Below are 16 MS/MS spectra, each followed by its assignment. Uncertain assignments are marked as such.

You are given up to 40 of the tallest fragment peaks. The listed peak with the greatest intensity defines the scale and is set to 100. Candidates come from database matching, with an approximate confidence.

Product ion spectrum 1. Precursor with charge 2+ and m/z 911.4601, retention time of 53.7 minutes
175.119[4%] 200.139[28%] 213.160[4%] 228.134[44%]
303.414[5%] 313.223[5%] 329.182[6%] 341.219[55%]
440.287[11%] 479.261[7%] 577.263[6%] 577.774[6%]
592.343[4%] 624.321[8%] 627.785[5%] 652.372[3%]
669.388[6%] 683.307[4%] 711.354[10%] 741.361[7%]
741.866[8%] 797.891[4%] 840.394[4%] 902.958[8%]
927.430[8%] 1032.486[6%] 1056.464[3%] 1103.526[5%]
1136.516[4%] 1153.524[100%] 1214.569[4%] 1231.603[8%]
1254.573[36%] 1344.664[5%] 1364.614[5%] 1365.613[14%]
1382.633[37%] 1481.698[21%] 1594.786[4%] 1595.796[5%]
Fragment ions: 175.119 [y1], 624.321 [y5], 711.354 [y6], 840.394 [y7], 927.430 [y8], 1056.464 [y9], 1153.524 [y10], 577.263 [y10(2+)], 1254.573 [y11], 627.785 [y11(2+)], 1382.633 [y12], 1481.698 [y13], 741.361 [y13(2+)], 1594.786 [y14], 797.891 [y14(2+)], 228.134 [b2], 341.219 [b3], 440.287 [b4], 669.388 [b6], 1364.614 [y12-H2O], 1365.613 [y12-NH3], 683.307 [y12-NH3(2+)], 652.372 [b6-NH3], 200.139 [a2], 313.223 [a3], 902.958 [p-NH3(2+)], 213.160 [internal LV], 329.182 [internal VQT], 741.866 [y13(2+) iso1], 1595.796 [y14 iso1]
Candidate peptides:
- NILVQTPESESPQSHR 99%
Calculated monoisotopic mass: 1820.9017 Da
Precursor error: +2.2 ppm
Backbone bonds with an ion: 11 of 15

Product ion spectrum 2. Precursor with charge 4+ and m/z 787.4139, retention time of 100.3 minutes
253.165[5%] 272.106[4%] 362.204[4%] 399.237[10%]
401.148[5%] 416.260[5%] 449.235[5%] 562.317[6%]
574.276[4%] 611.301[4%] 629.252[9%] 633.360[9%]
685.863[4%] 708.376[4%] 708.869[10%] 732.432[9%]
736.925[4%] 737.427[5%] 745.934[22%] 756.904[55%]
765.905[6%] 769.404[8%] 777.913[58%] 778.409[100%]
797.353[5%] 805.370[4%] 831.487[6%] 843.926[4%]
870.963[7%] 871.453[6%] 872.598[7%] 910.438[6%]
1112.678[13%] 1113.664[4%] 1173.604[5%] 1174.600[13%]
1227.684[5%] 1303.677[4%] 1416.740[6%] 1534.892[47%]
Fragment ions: 362.204 [y3], 449.235 [y4], 562.317 [y5], 633.360 [y6], 732.432 [y7], 831.487 [y8], 1112.678 [y11], 1227.684 [y12], 870.963 [y16(2+)]
Candidate peptides:
- VAMNVYELSSAAGLPC[Propionamide]EIDPALVVALSSQK 90%
Calculated monoisotopic mass: 3145.6039 Da
Precursor error: +7.2 ppm
Backbone bonds with an ion: 9 of 29

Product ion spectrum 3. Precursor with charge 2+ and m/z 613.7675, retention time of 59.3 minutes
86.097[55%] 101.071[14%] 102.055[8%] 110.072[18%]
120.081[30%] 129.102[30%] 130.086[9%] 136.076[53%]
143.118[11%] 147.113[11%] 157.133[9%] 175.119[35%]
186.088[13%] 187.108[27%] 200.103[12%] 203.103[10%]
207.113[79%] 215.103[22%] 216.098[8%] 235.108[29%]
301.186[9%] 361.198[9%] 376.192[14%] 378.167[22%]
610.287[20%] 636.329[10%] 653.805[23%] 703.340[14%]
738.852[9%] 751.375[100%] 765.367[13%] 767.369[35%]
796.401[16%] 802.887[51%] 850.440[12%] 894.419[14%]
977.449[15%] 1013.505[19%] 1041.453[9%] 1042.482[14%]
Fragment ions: 175.119 [y1], 361.198 [y2], 636.329 [y4], 765.367 [y5], 894.419 [y6], 1041.453 [y7], 186.088 [b2], 977.449 [y7-CH4SO], 101.071 [imm(Q)], 102.055 [imm(E)], 120.081 [imm(F)]
Candidate peptides:
- GQM[Oxidation]EEQFWR 90%
Calculated monoisotopic mass: 1225.5186 Da
Precursor error: +1.5 ppm
Backbone bonds with an ion: 6 of 8

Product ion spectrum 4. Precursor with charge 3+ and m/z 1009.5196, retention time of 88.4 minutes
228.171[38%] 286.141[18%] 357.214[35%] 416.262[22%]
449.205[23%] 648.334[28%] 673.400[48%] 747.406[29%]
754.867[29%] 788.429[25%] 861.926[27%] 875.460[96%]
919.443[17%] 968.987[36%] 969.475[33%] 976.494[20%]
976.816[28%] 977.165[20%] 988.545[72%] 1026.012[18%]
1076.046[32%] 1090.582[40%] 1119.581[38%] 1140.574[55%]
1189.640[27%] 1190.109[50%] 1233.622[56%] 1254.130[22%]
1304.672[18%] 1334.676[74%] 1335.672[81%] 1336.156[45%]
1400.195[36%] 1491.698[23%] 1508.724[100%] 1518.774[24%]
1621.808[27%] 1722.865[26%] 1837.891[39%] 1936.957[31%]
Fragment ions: 416.262 [y3], 673.400 [y5], 788.429 [y6], 875.460 [y7], 988.545 [y8], 1119.581 [y9], 1233.622 [y10], 1334.676 [y11], 1508.724 [y12], 754.867 [y12(2+)], 1621.808 [y13], 1722.865 [y14], 861.926 [y14(2+)], 1837.891 [y15], 919.443 [y15(2+)], 1936.957 [y16], 968.987 [y16(2+)], 1076.046 [y18(2+)], 1140.574 [y19(2+)], 1190.109 [y20(2+)], 1254.130 [y21(2+)], 1335.672 [y22(2+)], 1400.195 [y23(2+)], 976.494 [y24(3+)], 228.171 [b2], 357.214 [b3], 648.334 [b5], 747.406 [b6], 1090.582 [b9], 1189.640 [b10], 1304.672 [b11], 1491.698 [y12-NH3]
Candidate peptides:
- VKEYQVETIVDTLC[Propionamide]TNMLSDKEQLR 99%
Calculated monoisotopic mass: 3025.5100 Da
Precursor error: +8.9 ppm
Backbone bonds with an ion: 20 of 24

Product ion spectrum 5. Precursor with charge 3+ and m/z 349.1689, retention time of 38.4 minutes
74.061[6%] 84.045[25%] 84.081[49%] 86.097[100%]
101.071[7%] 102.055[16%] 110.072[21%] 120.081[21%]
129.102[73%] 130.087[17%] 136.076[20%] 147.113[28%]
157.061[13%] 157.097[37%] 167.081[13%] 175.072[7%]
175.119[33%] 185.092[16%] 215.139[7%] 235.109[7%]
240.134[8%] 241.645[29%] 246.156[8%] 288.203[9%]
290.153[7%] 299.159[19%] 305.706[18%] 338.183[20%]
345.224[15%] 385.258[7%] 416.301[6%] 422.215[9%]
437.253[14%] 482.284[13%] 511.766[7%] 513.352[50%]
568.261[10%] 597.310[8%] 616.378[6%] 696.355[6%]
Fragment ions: 147.113 [y1], 74.061 [y1(2+)], 568.261 [y4], 696.355 [y5], 422.215 [y6(2+)], 129.102 [y1-H2O], 130.087 [y1-NH3], 175.072 [a2], 84.045 [imm(E-H2O)], 84.081 [imm(K-NH3)], 102.055 [imm(E)], 120.081 [imm(F)], 136.076 [imm(Y)]
Candidate peptides:
- SDFKEYEK 98%
Calculated monoisotopic mass: 1044.4764 Da
Precursor error: +8.1 ppm
Backbone bonds with an ion: 4 of 7

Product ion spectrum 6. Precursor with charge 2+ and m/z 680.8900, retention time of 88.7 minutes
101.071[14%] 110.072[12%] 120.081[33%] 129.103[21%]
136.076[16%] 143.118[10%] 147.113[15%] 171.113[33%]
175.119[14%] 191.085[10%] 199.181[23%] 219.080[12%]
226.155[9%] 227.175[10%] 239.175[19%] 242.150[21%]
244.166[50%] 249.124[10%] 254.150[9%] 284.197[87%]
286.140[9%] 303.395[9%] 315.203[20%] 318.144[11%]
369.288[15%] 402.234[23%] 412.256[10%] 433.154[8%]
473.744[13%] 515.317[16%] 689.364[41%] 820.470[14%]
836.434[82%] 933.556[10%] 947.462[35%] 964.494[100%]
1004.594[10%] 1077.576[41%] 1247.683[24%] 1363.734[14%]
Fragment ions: 147.113 [y1], 244.166 [y2], 315.203 [y3], 402.234 [y4], 515.317 [y5], 689.364 [y6], 836.434 [y7], 964.494 [y8], 1077.576 [y9], 1247.683 [y11], 171.113 [b2], 284.197 [b3], 129.103 [y1-H2O], 226.155 [y2-H2O], 947.462 [y8-NH3], 473.744 [y8-H2O(2+)], 143.118 [a2], 199.181 [internal LI-CO], 227.175 [internal LI], 242.150 [internal IQ], 412.256 [internal GLIQ], 101.071 [imm(Q)], 120.081 [imm(F)]
Candidate peptides:
- IGLIQFC[Propionamide]LSAPK 99%
Calculated monoisotopic mass: 1359.7584 Da
Precursor error: +5.1 ppm
Backbone bonds with an ion: 11 of 11

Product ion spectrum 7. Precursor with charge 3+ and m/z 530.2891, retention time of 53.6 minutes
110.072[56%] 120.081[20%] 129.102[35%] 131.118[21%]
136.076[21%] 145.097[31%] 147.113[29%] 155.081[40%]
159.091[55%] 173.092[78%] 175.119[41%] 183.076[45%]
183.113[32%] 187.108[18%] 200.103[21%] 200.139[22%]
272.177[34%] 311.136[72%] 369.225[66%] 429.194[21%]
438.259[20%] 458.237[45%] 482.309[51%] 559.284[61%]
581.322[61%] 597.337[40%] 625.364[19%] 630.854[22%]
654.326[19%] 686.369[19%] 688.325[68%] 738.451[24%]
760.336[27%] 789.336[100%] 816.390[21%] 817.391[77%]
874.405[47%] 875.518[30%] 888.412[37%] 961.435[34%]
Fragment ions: 147.113 [y1], 625.364 [y5], 738.451 [y6], 875.518 [y7], 438.259 [y7(2+)], 581.322 [y10(2+)], 630.854 [y11(2+)], 129.102 [y1-H2O], 686.369 [y12-NH3(2+)], 183.076 [b2-H2O], 311.136 [b3-H2O], 173.092 [a2], 110.072 [imm(H)]
Candidate peptides:
- EAQVSAQHLEVHLK 90%
Calculated monoisotopic mass: 1587.8369 Da
Precursor error: +5.4 ppm
Backbone bonds with an ion: 6 of 13

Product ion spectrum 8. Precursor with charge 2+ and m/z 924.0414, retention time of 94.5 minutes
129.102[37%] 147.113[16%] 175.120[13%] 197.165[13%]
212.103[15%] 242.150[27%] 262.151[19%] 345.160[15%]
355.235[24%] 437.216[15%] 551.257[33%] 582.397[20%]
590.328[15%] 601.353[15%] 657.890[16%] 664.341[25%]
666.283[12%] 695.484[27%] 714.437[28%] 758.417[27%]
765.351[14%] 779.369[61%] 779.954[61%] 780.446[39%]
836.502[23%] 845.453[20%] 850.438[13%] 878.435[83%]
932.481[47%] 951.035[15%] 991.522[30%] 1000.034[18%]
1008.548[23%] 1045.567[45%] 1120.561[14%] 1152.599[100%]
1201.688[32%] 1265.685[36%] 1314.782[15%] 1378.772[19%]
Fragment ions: 147.113 [y1], 1152.599 [y10], 1265.685 [y11], 1378.772 [y12], 582.397 [b5], 695.484 [b6], 129.102 [y1-H2O]
Candidate peptides:
- KVLQIIPESMFTSLLK 90%
Calculated monoisotopic mass: 1846.0638 Da
Precursor error: +2.4 ppm
Backbone bonds with an ion: 4 of 15

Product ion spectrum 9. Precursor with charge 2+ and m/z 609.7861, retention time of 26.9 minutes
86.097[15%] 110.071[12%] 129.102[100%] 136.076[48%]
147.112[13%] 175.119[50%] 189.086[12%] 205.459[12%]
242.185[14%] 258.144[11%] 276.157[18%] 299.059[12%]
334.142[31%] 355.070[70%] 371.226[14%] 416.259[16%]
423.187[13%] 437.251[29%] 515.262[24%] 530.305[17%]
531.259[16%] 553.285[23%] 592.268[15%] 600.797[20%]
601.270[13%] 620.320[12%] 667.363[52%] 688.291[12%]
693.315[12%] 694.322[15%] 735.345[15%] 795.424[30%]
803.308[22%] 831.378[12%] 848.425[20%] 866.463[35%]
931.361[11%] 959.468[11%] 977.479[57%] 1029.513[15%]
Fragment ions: 175.119 [y1], 416.259 [y3], 688.291 [b6], 803.308 [b7], 931.361 [b8], 601.270 [p-NH3(2+)], 86.097 [imm(L/I)]
Candidate peptides:
- GREEESDQIR 90%
Calculated monoisotopic mass: 1217.5636 Da
Precursor error: -4.9 ppm
Backbone bonds with an ion: 4 of 9

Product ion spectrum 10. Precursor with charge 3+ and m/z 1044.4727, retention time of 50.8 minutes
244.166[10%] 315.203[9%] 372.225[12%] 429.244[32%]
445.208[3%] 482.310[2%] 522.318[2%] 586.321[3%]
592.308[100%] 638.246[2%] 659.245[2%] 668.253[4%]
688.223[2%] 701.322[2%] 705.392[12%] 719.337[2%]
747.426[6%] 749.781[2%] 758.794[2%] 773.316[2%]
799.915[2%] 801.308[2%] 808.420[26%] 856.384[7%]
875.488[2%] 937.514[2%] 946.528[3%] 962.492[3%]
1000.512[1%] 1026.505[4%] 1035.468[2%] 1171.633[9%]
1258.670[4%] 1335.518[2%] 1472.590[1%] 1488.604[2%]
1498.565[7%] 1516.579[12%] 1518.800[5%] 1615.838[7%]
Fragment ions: 522.318 [y4], 747.426 [y6], 875.488 [y7], 946.528 [y8], 1171.633 [y10], 586.321 [y10(2+)], 1258.670 [y11], 1518.800 [y13], 1615.838 [y14], 808.420 [y14(2+)], 1516.579 [b13], 758.794 [b13(2+)], 799.915 [y14-NH3(2+)], 1335.518 [b12-H2O], 668.253 [b12-H2O(2+)], 1498.565 [b13-H2O], 749.781 [b13-H2O(2+)], 445.208 [internal PPYS]
Candidate peptides:
- EDSSGMHHENQTYPPYSPQAQPQPIHR 90%
Calculated monoisotopic mass: 3130.3951 Da
Precursor error: +0.4 ppm
Backbone bonds with an ion: 8 of 26

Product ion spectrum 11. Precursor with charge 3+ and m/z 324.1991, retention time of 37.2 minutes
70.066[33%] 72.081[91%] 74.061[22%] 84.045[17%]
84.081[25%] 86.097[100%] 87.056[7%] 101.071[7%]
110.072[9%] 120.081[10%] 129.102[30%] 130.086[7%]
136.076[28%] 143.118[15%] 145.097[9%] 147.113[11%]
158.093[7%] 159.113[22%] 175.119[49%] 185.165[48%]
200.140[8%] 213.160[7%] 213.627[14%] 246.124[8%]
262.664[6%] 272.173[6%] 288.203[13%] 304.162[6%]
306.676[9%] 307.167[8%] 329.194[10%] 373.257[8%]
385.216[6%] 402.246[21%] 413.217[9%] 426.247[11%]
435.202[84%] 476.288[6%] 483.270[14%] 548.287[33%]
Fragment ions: 175.119 [y1], 288.203 [y2], 402.246 [y3], 200.140 [b2], 158.093 [y1-NH3], 385.216 [y3-NH3], 84.045 [imm(Q-NH3)], 84.081 [imm(K-NH3)], 86.097 [imm(L/I)], 87.056 [imm(N)], 101.071 [imm(Q)]
Candidate peptides:
- AKQQLNLR 98%
Calculated monoisotopic mass: 969.5720 Da
Precursor error: +3.6 ppm
Backbone bonds with an ion: 4 of 7

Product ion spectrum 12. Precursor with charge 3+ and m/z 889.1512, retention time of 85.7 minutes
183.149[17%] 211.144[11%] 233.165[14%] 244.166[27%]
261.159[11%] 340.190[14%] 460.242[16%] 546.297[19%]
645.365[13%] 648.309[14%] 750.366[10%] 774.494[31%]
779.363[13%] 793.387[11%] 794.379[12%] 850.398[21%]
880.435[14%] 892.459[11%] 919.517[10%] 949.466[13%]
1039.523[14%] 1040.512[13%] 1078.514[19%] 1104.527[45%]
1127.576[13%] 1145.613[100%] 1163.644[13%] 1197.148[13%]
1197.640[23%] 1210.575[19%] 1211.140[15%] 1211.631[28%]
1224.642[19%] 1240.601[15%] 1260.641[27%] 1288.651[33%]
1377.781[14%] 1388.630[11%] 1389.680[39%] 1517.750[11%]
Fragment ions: 779.363 [y6], 850.398 [y7], 949.466 [y8], 1078.514 [y9], 1288.651 [y11], 1389.680 [y12], 1163.644 [b10], 1377.781 [b12], 1224.642 [y11-CH4SO], 460.242 [b8-H2O(2+)], 340.190 [internal PIE]
Candidate peptides:
- VNVTHKEEIILTPIEVAIEDM[Oxidation]QK 90%
Calculated monoisotopic mass: 2664.4044 Da
Precursor error: +10.3 ppm
Backbone bonds with an ion: 7 of 22

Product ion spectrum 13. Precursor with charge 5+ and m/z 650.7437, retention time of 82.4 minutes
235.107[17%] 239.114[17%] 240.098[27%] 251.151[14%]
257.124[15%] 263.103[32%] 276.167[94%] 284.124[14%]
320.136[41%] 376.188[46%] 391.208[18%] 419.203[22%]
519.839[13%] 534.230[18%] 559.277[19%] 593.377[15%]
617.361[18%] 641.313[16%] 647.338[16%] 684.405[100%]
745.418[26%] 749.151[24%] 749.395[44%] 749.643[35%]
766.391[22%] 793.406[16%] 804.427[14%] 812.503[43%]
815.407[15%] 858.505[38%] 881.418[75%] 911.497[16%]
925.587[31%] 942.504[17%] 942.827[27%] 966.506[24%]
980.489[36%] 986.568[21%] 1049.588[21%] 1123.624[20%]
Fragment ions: 276.167 [y2], 617.361 [y5], 745.418 [y6], 858.505 [y7], 986.568 [y8], 1123.624 [y9], 804.427 [y13(2+)], 911.497 [y15(2+)], 942.504 [y25(3+)], 257.124 [b2], 239.114 [b2-H2O], 240.098 [b2-NH3], 647.338 [p-NH3(5+)], 284.124 [internal PAD], 391.208 [internal PGVH]
Candidate peptides:
- QQPADAAARPGVHETLNEIQHQLQLLDTR 90%
Calculated monoisotopic mass: 3248.6650 Da
Precursor error: +5.3 ppm
Backbone bonds with an ion: 10 of 28

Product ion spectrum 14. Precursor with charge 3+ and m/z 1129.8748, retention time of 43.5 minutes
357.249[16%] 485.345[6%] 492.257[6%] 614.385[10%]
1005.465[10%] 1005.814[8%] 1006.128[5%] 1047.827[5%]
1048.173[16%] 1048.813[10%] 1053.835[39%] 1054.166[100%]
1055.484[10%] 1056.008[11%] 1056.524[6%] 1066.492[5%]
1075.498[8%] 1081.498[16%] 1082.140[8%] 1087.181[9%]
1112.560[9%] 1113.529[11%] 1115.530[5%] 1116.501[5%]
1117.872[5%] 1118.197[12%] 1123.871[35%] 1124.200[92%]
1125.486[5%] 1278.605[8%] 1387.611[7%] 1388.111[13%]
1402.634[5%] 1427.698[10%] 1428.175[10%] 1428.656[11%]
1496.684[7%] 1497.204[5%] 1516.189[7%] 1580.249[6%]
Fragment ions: 357.249 [y3], 485.345 [y4], 614.385 [y5], 1580.249 [y28(2+)], 1053.835 [y28(3+)], 1278.605 [b12], 1387.611 [b25(2+)], 1516.189 [b27(2+)], 1123.871 [p-H2O(3+)], 1124.200 [p-NH3(3+)], 1054.166 [y28(3+) iso1], 1388.111 [b25(2+) iso1]
Candidate peptides:
- EVPAHSTEVGRDHNEEEGEETGLRDEKPIK 60%

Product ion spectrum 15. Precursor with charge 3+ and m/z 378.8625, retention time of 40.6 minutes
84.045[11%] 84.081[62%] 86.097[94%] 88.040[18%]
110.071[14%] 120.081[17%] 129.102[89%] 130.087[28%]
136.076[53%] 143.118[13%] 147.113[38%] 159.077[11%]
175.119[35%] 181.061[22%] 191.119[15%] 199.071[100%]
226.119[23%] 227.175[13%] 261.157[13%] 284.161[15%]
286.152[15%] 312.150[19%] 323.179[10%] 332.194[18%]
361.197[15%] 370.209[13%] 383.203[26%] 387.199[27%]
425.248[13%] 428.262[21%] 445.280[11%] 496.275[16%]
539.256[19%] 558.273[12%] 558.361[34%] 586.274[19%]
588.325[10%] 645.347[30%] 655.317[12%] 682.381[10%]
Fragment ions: 175.119 [y1], 558.273 [y4], 655.317 [y5], 286.152 [b2], 383.203 [b3], 84.045 [imm(E-H2O)], 136.076 [imm(Y)]
Candidate peptides:
- REPPPYGYR 90%
Calculated monoisotopic mass: 1133.5618 Da
Precursor error: +3.4 ppm
Backbone bonds with an ion: 5 of 8

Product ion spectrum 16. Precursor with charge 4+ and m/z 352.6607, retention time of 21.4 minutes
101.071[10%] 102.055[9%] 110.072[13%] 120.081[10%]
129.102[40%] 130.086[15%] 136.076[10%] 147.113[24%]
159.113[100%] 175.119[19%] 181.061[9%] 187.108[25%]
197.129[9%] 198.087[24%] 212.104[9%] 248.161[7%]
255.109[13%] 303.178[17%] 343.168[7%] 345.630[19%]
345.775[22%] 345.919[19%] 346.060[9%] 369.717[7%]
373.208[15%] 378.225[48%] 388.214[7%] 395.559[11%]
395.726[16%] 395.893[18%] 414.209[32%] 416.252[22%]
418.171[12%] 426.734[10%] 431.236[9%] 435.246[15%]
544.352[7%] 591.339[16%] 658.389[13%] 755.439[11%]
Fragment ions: 175.119 [y1], 102.055 [a1]
Candidate peptides:
- EKEMEADERDR 60%

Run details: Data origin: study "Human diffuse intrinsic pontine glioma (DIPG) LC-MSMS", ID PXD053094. The sample is from Homo sapiens. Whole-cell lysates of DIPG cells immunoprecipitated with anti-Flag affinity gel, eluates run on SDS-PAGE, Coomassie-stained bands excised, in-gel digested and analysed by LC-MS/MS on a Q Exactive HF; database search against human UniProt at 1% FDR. Conditions of this sample: material: anti-Flag immunoprecipitate from whole-cell lysate; extract: Flag affinity pull-down, SDS-PAGE gel bands. Protease: trypsin. Data were collected with HCD fragmentation on Q Exactive HF.